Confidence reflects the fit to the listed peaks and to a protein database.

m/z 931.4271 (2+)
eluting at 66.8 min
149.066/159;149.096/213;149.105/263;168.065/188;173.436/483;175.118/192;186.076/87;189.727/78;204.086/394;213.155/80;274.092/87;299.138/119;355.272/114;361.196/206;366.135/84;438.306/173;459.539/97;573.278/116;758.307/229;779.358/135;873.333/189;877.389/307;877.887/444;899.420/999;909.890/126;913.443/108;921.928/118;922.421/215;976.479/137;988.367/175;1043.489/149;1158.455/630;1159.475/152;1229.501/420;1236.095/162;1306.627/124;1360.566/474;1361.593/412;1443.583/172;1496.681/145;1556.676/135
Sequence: KLLM[+15.9949]MAGIDDC[+58.0055]YTSAR (likely, 80%); KLLMM[+15.9949]AGIDDC[+58.0055]YTSAR (unlikely, 5%)
These differ only in where the modification sits.
Fragment assignments (top candidate): y(1) = 175.118 | b(3) = 355.272 | b(4)-CH4SO = 438.306 | y(6) = 758.307 | y(7) = 873.333 | parent-CH4SO++ = 899.420 | parent-H2O++ = 922.421 | y(8) = 988.367 | y(10) = 1158.455 | y(10) isotope = 1159.475 | y(11) = 1229.501 | y(12) = 1360.566 | y(13)-CH4SO = 1443.583 | y(14)-CH4SO = 1556.676

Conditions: Origin (species): Mus musculus. The sample: material: placental extracellular vesicles; time: embryonic day 10.5; extract: size exclusion chromatography EVs, gel band. Digested with trypsin. Source instrument: Orbitrap Fusion.